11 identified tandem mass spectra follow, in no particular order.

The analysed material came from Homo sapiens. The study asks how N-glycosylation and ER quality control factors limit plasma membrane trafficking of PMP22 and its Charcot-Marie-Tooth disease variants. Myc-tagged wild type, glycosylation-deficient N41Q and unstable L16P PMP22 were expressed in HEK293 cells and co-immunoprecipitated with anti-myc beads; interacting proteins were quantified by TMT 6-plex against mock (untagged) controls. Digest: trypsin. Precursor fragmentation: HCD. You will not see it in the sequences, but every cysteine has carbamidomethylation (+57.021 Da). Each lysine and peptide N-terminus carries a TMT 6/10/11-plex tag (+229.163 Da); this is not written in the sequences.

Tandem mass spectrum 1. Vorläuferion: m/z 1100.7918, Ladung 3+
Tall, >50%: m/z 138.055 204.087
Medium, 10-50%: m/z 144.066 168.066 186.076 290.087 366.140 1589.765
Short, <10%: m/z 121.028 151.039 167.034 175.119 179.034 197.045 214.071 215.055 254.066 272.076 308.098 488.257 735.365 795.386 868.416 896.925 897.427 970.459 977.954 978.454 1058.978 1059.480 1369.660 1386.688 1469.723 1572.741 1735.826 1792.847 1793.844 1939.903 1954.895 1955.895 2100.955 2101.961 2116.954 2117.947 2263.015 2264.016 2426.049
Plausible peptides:
* EEQFN[Glycan:HexNAc4Hex4Fuc1NeuGc1]STFR [0.90]
Annotated peaks:
138.055 → ox HexNAc fragment
204.087 → ox HexNAc
168.066 → ox HexNAc-2H2O
186.076 → ox HexNAc-H2O
290.087 → ox NeuGc-H2O
366.140 → ox HexHexNAc
144.066 → ox HexNAc fragment
1589.765 → Y1
897.427 → Y2++ iso1
795.386 → Y1++
1735.826 → Y1+Fuc
896.925 → Y2++
978.454 → Y3++ iso1
1059.480 → Y4++ iso1
977.954 → Y3++
2117.947 → Y4 iso1
1955.895 → Y3 iso1
308.098 → ox NeuGc
1386.688 → Y0
1058.978 → Y4++
1793.844 → Y2 iso1
2116.954 → Y4
1792.847 → Y2
1954.895 → Y3
868.416 → Y1+Fuc++
488.257 → b2
175.119 → y1

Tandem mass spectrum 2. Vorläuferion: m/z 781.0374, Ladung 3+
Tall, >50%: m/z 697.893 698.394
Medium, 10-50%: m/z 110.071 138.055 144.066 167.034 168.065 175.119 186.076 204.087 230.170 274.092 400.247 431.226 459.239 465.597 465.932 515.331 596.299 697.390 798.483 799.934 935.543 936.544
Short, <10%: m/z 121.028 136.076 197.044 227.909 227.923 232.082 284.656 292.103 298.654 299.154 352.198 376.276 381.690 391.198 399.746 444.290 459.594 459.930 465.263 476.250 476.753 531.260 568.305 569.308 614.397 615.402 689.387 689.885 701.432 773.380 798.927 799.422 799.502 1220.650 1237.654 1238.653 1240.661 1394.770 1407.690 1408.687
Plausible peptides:
* GGDHPS[Glycan:O-HexNAc1Hex1NeuAc2]VAVGIR [0.90]
Annotated peaks:
459.239 → b3
596.299 → b4
204.087 → ox HexNAc
697.390 → Y0++
186.076 → ox HexNAc-H2O
274.092 → ox NeuAc-H2O
138.055 → ox HexNAc fragment
230.170 → intact tag
110.071 → imm. H
175.119 → y1
144.066 → ox HexNAc fragment
798.483 → y8
515.331 → y5
168.065 → ox HexNAc-2H2O
935.543 → y9
431.226 → b7-H2O++
701.432 → y7
465.263 → Y0+++
799.422 → Y1++ iso1
798.927 → Y1++
292.103 → ox NeuAc
444.290 → y4
381.690 → b6-H2O++
614.397 → y6
399.746 → y8++
298.654 → b4++
568.305 → a4

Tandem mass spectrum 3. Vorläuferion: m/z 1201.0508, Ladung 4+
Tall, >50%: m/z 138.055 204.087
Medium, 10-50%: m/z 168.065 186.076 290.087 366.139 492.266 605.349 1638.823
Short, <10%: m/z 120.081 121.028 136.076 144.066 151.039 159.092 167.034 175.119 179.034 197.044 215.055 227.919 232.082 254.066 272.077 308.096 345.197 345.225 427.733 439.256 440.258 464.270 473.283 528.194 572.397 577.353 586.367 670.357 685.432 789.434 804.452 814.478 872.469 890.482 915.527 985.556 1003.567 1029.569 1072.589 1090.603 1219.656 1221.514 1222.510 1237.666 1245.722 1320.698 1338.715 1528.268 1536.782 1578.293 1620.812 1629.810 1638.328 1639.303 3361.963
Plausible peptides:
* DFLPSTISFTWNYQN[Glycan:HexNAc3Hex5NeuGc1]NTEVIQGIR with an M+2 precursor [0.90]
Annotated peaks:
138.055 → ox HexNAc fragment
204.087 → ox HexNAc
168.065 → ox HexNAc-2H2O
186.076 → ox HexNAc-H2O
605.349 → b3
1638.823 → b12
290.087 → ox NeuGc-H2O
366.139 → ox HexHexNAc
492.266 → b2
1638.328 → Y1++
473.283 → y4
1003.567 → b7
175.119 → y1
144.066 → ox HexNAc fragment
345.197 → b1
890.482 → b6
586.367 → y5
345.225 → y3
1536.782 → Y0++
1090.603 → b8
308.096 → ox NeuGc
577.353 → a3
1338.715 → b10
685.432 → y6
159.092 → imm. W
872.469 → b6-H2O
915.527 → y8
985.556 → b7-H2O
814.478 → y7
464.270 → a2
1029.569 → y9
1320.698 → b10-H2O
789.434 → b5
1072.589 → b8-H2O
1237.666 → b9
1219.656 → b9-H2O
528.194 → ox Hex2HexNAc
120.081 → imm. F
1620.812 → b12-H2O
136.076 → imm. Y

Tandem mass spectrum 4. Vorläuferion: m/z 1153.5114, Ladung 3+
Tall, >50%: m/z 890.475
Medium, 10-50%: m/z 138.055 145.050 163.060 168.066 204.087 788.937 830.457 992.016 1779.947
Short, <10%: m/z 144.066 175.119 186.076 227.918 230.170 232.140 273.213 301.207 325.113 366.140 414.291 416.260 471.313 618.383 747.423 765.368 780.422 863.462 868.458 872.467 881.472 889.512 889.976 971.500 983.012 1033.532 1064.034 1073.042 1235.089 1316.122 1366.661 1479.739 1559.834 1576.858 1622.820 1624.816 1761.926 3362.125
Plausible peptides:
* ALGFENATQALGR with an N-glycan of about 1882 Da, composition not settled [0.90]
Annotated peaks:
890.475 → Y1++
204.087 → ox HexNAc
992.016 → Y2++
138.055 → ox HexNAc fragment
1779.947 → Y1
168.066 → ox HexNAc-2H2O
788.937 → Y0++
1073.042 → Y3++
186.076 → ox HexNAc-H2O
366.140 → ox HexHexNAc
414.291 → b2
1576.858 → Y0
301.207 → b1
230.170 → intact tag
273.213 → a1
747.423 → b5
144.066 → ox HexNAc fragment
232.140 → y2
175.119 → y1
416.260 → y4
1235.089 → Y5++
618.383 → b4
471.313 → b3

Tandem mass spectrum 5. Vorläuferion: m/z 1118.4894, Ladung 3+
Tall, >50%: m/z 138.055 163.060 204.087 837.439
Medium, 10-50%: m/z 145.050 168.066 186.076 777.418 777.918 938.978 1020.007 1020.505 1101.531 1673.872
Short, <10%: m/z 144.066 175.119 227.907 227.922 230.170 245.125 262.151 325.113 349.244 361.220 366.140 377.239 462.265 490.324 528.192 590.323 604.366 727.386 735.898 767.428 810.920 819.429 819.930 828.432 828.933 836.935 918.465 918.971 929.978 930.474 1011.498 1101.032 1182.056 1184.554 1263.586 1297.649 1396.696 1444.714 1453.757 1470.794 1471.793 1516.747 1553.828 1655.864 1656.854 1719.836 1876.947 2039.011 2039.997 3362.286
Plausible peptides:
* FINYNQTVSR, glycosylated (about 1882 Da of glycan, composition uncertain), taking the precursor as the M+1 isotope peak [0.90]
Annotated peaks:
837.439 → Y1++
204.087 → ox HexNAc
138.055 → ox HexNAc fragment
938.978 → Y2++
1673.872 → Y1
1020.505 → Y3++ iso1
168.066 → ox HexNAc-2H2O
1020.007 → Y3++
186.076 → ox HexNAc-H2O
735.898 → Y0++
366.140 → ox HexHexNAc
377.239 → b1
230.170 → intact tag
144.066 → ox HexNAc fragment
1101.032 → Y4++
175.119 → y1
490.324 → b2
349.244 → a1
604.366 → b3
1471.793 → Y0 iso1
262.151 → y2
1470.794 → Y0
2039.997 → Y3 iso1
1182.056 → Y5++
361.220 → y3
767.428 → b4
528.192 → ox Hex2HexNAc
2039.011 → Y3
462.265 → y4
1876.947 → Y2
245.125 → y2-NH3
590.323 → y5

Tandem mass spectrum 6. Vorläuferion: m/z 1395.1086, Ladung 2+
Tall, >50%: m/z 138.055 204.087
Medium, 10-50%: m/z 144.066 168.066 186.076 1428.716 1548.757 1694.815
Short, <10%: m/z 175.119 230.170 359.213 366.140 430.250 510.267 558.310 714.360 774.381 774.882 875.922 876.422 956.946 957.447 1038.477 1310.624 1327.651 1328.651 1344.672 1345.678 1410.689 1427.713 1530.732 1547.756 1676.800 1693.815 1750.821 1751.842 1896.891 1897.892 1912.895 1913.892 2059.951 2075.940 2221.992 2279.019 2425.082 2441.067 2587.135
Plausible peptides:
* EAQYN[Glycan:HexNAc4Hex3Fuc1]STFR [0.90]
Annotated peaks:
138.055 → ox HexNAc fragment
204.087 → ox HexNAc
168.066 → ox HexNAc-2H2O
186.076 → ox HexNAc-H2O
144.066 → ox HexNAc fragment
1548.757 → Y1 iso1
1694.815 → Y1+Fuc iso1
1547.756 → Y1
774.882 → Y1++ iso1
1693.815 → Y1+Fuc
876.422 → Y2++ iso1
774.381 → Y1++
1345.678 → Y0 iso1
1344.672 → Y0
875.922 → Y2++
957.447 → Y3++ iso1
558.310 → b3
366.140 → ox HexHexNAc
1912.895 → Y3
956.946 → Y3++
1750.821 → Y2
359.213 → b1
1896.891 → Y2+Fuc
510.267 → y4
175.119 → y1
230.170 → intact tag
430.250 → b2

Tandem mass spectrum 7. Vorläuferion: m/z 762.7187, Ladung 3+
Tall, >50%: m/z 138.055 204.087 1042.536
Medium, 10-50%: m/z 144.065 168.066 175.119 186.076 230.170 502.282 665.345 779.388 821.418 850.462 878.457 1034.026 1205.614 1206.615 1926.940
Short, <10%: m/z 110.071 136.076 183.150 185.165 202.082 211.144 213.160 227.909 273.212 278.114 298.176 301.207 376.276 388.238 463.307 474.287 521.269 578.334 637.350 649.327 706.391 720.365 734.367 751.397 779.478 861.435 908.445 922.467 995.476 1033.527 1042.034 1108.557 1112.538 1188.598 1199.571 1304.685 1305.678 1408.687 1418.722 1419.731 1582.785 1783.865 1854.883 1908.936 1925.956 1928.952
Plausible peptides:
* ASNYNVPLSSTAQSTSAR with O-linked sugar of composition HexNAc1 (+203.079 Da); the site is not settled [0.90]
Annotated peaks:
138.055 → ox HexNAc fragment
204.087 → ox HexNAc
779.388 → b5
1206.615 → y12 iso1
1205.614 → y12
168.066 → ox HexNAc-2H2O
186.076 → ox HexNAc-H2O
230.170 → intact tag
878.457 → b6
144.065 → ox HexNAc fragment
665.345 → b4
502.282 → b3
850.462 → a6
175.119 → y1
821.418 → y8
637.350 → a4
136.076 → imm. Y
301.207 → b1
388.238 → b2
1042.034 → Y0++
995.476 → y10
183.150 → PL-CO internal
273.212 → a1
751.397 → a5
649.327 → y6
1108.557 → y11
720.365 → y7
202.082 → SN internal
1418.722 → y14
908.445 → y9
474.287 → a3
211.144 → PL internal
298.176 → PLS internal
861.435 → b6-NH3
521.269 → y5
1304.685 → y13
1908.936 → b17
278.114 → NY internal

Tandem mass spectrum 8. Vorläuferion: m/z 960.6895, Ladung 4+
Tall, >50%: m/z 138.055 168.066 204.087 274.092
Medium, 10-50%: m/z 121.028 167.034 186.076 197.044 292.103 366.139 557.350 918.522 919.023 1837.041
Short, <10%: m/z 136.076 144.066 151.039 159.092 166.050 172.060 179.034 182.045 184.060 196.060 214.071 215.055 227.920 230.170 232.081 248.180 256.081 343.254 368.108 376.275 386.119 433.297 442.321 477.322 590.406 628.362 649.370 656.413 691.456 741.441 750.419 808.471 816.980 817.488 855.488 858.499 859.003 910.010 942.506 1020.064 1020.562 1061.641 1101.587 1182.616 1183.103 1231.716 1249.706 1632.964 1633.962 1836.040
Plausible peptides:
* IVDVN[Glycan:HexNAc4Hex5NeuAc2]LTSEGK with an M+2 precursor [0.90]
Annotated peaks:
138.055 → ox HexNAc fragment
204.087 → ox HexNAc
274.092 → ox NeuAc-H2O
168.066 → ox HexNAc-2H2O
919.023 → Y1++ iso1
186.076 → ox HexNAc-H2O
918.522 → Y1++
366.139 → ox HexHexNAc
292.103 → ox NeuAc
1837.041 → Y1 iso1
557.350 → b3
230.170 → intact tag
144.066 → ox HexNAc fragment
1020.562 → Y2++ iso1
433.297 → y2
1836.040 → Y1
343.254 → b1
817.488 → Y0++ iso1
1633.962 → Y0 iso1
1020.064 → Y2++
816.980 → Y0++
750.419 → y5
649.370 → y4
1632.964 → Y0
376.275 → y1
442.321 → b2
656.413 → b4

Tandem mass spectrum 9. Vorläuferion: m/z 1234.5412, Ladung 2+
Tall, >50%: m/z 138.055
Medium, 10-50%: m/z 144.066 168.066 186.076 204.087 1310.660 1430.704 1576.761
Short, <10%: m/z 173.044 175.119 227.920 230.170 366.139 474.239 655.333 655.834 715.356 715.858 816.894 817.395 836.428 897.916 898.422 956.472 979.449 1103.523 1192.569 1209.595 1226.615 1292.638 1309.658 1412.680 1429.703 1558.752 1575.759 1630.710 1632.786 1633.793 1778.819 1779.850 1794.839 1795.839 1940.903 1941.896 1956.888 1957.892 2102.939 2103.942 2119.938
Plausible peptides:
* EDYN[Glycan:HexNAc3Hex3Fuc1]STLR [0.90]
Annotated peaks:
138.055 → ox HexNAc fragment
204.087 → ox HexNAc
168.066 → ox HexNAc-2H2O
186.076 → ox HexNAc-H2O
1430.704 → Y1 iso1
144.066 → ox HexNAc fragment
1576.761 → Y1+Fuc iso1
1429.703 → Y1
1575.759 → Y1+Fuc
715.858 → Y1++ iso1
715.356 → Y1++
366.139 → ox HexHexNAc
474.239 → b2
1633.793 → Y2 iso1
1226.615 → Y0
816.894 → Y2++
175.119 → y1
1794.839 → Y3
1956.888 → Y4
897.916 → Y3++
1632.786 → Y2
1778.819 → Y2+Fuc
230.170 → intact tag

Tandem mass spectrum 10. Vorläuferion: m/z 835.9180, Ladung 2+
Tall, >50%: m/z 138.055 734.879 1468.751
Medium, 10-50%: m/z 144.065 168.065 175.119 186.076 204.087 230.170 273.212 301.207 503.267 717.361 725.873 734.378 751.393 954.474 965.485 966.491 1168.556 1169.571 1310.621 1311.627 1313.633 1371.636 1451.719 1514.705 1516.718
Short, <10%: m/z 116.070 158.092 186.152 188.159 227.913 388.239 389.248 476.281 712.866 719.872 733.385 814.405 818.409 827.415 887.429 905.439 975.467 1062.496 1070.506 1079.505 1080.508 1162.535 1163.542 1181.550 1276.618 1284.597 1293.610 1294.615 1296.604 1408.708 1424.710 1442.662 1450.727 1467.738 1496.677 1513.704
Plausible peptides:
* ASDVDTSSSTLR with O-linked sugar of composition HexNAc1 (+203.079 Da); the site is not settled [0.90]
Annotated peaks:
138.055 → ox HexNAc fragment
230.170 → intact tag
503.267 → b3
175.119 → y1
717.361 → b5
168.065 → ox HexNAc-2H2O
186.076 → ox HexNAc-H2O
204.087 → ox HexNAc
301.207 → b1
144.065 → ox HexNAc fragment
751.393 → y7
273.212 → a1
965.485 → y9
1467.738 → Y0
1080.508 → y10
905.439 → b7
476.281 → y4
388.239 → b2
818.409 → b6
1062.496 → y10-H2O
887.429 → b7-H2O
158.092 → y1-NH3
389.248 → y3
1079.505 → b9
1162.535 → b10-H2O
733.385 → y7-H2O

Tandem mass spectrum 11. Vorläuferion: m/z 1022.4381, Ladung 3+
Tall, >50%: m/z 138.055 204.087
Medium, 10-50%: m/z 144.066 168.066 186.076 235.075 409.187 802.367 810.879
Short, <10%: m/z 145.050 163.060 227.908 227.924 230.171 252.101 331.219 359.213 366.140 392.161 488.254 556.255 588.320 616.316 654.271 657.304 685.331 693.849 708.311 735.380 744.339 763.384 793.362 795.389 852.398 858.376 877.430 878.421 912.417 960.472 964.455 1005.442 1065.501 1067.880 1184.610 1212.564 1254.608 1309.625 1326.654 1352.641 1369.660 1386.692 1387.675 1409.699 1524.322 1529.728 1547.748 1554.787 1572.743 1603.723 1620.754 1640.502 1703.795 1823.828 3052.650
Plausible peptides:
* EEQFNSTFR carrying about 1679 Da of N-glycan of unsettled composition [0.90]
Annotated peaks:
204.087 → ox HexNAc
138.055 → ox HexNAc fragment
168.066 → ox HexNAc-2H2O
186.076 → ox HexNAc-H2O
144.066 → ox HexNAc fragment
763.384 → b4
877.430 → b5
366.140 → ox HexHexNAc
693.849 → Y0++
616.316 → b3
359.213 → b1
1212.564 → b8
964.455 → b6
230.171 → intact tag
1065.501 → b7
1386.692 → Y0
795.389 → Y1++
488.254 → b2
331.219 → a1
588.320 → a3